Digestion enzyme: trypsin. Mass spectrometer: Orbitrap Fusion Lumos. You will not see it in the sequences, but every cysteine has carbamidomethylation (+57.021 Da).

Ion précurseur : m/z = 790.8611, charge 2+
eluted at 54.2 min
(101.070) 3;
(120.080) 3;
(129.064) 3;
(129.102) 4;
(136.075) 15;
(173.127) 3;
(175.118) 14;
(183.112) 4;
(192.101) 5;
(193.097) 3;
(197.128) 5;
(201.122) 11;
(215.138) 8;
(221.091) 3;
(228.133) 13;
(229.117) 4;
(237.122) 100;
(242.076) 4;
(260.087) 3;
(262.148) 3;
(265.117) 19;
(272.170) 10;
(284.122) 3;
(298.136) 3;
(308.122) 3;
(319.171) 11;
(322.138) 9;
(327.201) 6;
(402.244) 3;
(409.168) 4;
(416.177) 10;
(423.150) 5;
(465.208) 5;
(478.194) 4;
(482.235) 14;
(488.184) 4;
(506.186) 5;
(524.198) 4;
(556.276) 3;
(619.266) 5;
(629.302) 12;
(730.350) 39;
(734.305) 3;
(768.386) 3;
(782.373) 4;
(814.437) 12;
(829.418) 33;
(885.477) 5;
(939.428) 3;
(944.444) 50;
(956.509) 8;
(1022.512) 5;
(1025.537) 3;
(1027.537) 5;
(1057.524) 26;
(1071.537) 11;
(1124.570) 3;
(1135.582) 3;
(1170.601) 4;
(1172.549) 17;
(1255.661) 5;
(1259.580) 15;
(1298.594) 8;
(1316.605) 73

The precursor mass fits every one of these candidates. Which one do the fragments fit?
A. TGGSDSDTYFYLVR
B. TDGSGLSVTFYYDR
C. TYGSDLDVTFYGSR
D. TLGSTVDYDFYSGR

Answer: C

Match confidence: secure
Marked peaks: 120.080 -> immonium F, 136.075 -> immonium Y, 173.127 -> internal VT-CO, 175.118 -> y1, 183.112 -> internal VT-H2O, 193.097 -> internal YG-CO, 201.122 -> internal VT, 221.091 -> internal YG, 229.117 -> internal DL, 237.122 -> a2, 242.076 -> internal GSD-H2O, 260.087 -> internal GSD, 262.148 -> y2, 265.117 -> b2, 308.122 -> internal YGS, 319.171 -> y3, 322.138 -> b3, 409.168 -> b4, 423.150 -> internal YGSD, 465.208 -> y4-NH3, 482.235 -> y4, 506.186 -> b5-H2O, 524.198 -> b5, 619.266 -> b6-H2O, 629.302 -> y5, 730.350 -> y6, 829.418 -> y7, 944.444 -> y8, 1057.524 -> y9, 1172.549 -> y10, 1259.580 -> y11, 1298.594 -> y12-H2O, 1316.605 -> y12